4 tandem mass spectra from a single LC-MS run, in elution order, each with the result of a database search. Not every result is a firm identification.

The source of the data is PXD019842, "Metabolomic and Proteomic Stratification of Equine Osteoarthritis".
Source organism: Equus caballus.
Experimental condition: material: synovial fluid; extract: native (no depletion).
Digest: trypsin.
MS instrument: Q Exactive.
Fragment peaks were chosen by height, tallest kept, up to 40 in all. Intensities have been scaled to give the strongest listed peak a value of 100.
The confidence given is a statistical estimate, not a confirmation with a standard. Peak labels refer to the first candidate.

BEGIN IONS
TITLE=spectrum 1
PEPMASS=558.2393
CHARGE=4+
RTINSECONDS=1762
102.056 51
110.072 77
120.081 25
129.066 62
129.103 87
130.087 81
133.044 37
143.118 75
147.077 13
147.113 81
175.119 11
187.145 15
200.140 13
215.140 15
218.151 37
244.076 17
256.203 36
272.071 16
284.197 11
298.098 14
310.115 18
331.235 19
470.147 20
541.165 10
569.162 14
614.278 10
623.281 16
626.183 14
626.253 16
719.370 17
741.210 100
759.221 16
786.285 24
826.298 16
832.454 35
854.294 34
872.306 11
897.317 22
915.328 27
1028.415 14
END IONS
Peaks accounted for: 147.113 y1 +K; 218.151 y2 +A; 331.235 y3 +L; 623.281 y11^2+; 759.221 b6; 872.306 b7 +L; 129.103 y1-H2O; 130.087 y1-NH3; 200.140 y2-H2O; 614.278 y11-H2O^2+; 272.071 b2-H2O; 569.162 b4-H2O; 626.183 b5-H2O; 741.210 b6-H2O; 854.294 b7-H2O; 102.056 a1; 298.098 internal-C[Carbamidomethyl]H; 310.115 internal-HGD; 470.147 internal-C[Carbamidomethyl]HGD; 110.072 Imm-H; 133.044 Imm-C(cam)
First choice: EC[Carbamidomethyl]C[Carbamidomethyl]HGDLLEC[Carbamidomethyl]ADDRAD[Dehydrated]LAK (10%) / EC[Carbamidomethyl]C[Carbamidomethyl]HGDLLEC[Carbamidomethyl]AD[Dehydrated]DRADLAK (10%) / EC[Carbamidomethyl]C[Carbamidomethyl]HGDLLEC[Carbamidomethyl]ADD[Dehydrated]RADLAK (10%)
The peaks do not settle the modification site.
Measured neutral mass: 2228.928 Da

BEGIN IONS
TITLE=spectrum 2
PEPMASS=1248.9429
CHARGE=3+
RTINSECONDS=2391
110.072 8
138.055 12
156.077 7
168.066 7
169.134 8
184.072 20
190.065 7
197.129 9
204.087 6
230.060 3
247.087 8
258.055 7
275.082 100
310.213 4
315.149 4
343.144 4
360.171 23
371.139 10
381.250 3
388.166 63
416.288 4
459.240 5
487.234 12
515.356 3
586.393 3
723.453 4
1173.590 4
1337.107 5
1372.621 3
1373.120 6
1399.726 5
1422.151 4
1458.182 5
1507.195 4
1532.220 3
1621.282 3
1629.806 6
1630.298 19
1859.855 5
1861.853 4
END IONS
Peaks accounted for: 416.288 y4; 515.356 y5 +V; 586.393 y6 +A; 723.453 y7 +H; 1399.726 y13; 1629.806 y30^2+; 275.082 b2 +[Carbamidomethyl]-C[Carbamidomethyl]G; 388.166 b3 +L; 487.234 b4 +V; 1621.282 y30-NH3^2+; 190.065 a1; 247.087 a2; 360.171 a3; 459.240 a4; 169.134 internal-VP-CO; 197.129 internal-VP; 310.213 internal-LVP; 381.250 internal-PVLA; 110.072 Imm-H; 1630.298 y30^2+ isotope
First choice: [Carbamidomethyl]-C[Carbamidomethyl]GLVPVLAENYETRPGSAC[Carbamidomethyl]VDTPEEGYHAVAVVK (40%)
Measured neutral mass: 3743.807 Da

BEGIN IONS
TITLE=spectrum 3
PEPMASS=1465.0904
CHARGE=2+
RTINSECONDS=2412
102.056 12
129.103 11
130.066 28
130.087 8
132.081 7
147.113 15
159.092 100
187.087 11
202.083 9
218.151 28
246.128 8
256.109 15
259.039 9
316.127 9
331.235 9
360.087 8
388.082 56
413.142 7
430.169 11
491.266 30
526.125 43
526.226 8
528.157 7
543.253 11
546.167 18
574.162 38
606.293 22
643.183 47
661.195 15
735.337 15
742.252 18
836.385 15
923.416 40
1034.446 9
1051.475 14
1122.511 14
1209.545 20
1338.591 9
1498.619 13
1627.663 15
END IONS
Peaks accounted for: 147.113 y1 +K; 218.151 y2 +A; 331.235 y3 +I; 491.266 y4 +C[Carbamidomethyl]; 606.293 y5 +D; 735.337 y6 +E; 836.385 y7 +T; 923.416 y8 +S; 1051.475 y9 +Q; 1122.511 y10 +A; 1209.545 y11 +S; 1338.591 y12 +E; 1498.619 y13 +C[Carbamidomethyl]; 1627.663 y14 +E; 259.039 b2 +C[Pyro-carbamidomethyl]D; 388.082 b3 +E; 574.162 b4 +W; 661.195 b5 +S; 129.103 y1-H2O; 130.087 y1-NH3; 1034.446 y9-NH3; 643.183 b5-H2O; 742.252 b6-H2O; 360.087 a3; 546.167 a4; 202.083 internal-NS; 316.127 internal-NSGG; 102.056 Imm-E; 159.092 Imm-W
First choice: C[Pyro-carbamidomethyl]DEWSVNSGGNIEC[Carbamidomethyl]ESAQSTEDC[Carbamidomethyl]IAK (75%)
Measured neutral mass: 2928.166 Da

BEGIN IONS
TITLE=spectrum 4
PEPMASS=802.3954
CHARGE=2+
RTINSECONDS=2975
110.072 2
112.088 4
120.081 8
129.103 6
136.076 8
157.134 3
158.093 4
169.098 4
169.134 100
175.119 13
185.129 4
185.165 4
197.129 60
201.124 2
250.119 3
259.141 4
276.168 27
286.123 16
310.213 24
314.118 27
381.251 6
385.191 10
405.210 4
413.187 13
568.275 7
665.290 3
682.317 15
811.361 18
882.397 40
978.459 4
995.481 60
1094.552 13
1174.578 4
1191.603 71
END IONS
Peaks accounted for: nothing assigned
First choice: none found
Measured neutral mass: 1602.776 Da